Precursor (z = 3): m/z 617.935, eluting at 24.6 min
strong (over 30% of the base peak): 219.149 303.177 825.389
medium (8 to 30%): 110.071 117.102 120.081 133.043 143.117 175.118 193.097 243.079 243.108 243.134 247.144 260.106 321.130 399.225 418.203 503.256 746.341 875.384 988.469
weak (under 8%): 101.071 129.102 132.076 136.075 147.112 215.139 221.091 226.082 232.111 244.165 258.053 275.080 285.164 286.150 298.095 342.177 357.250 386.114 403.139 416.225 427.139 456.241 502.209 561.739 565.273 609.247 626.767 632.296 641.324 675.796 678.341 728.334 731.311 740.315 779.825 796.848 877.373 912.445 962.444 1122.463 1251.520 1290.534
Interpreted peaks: 175.118 y1; 303.177 y2; 418.203 y3; 565.273 y4; 728.334 y5; 825.389 y6; 962.444 y7; 561.739 y8²⁺; 1251.520 y9; 675.796 y10²⁺; 796.848 y12²⁺; 260.106 b2; 502.209 b4; 285.164 y2-H2O; 286.150 y2-NH3; 731.311 y11-NH3²⁺; 232.111 a2; 243.108 internal-NQ; 275.080 internal-C[Carbamidomethyl]N; 298.095 internal-C[Carbamidomethyl]H; 342.177 internal-NQV; 403.139 internal-C[Carbamidomethyl]NQ; 427.139 internal-EC[Carbamidomethyl]H; 101.071 immonium Q; 110.071 immonium H; 120.081 immonium F; 133.043 immonium C(cam); 136.075 immonium Y
Best match: VC[Carbamidomethyl]NQVEC[Carbamidomethyl]HPYFN[Deamidated]QR
Assignment confidence: 99%
Modified residues: carbamidomethylation on C2, carbamidomethylation on C7 and deamidation on N12
Calculated monoisotopic mass: 1850.7828 Da
Cleavages seen: 11 of 13
Neutral mass: 1850.783 Da

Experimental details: The sample was obtained from Homo sapiens. The sample: run type: fraction series; strain: MHCC97H; material: cells; health: hepatocellular carcinoma; method: Q Exactive, data-dependent LC-MS/MS. Peptides were fragmented with HCD.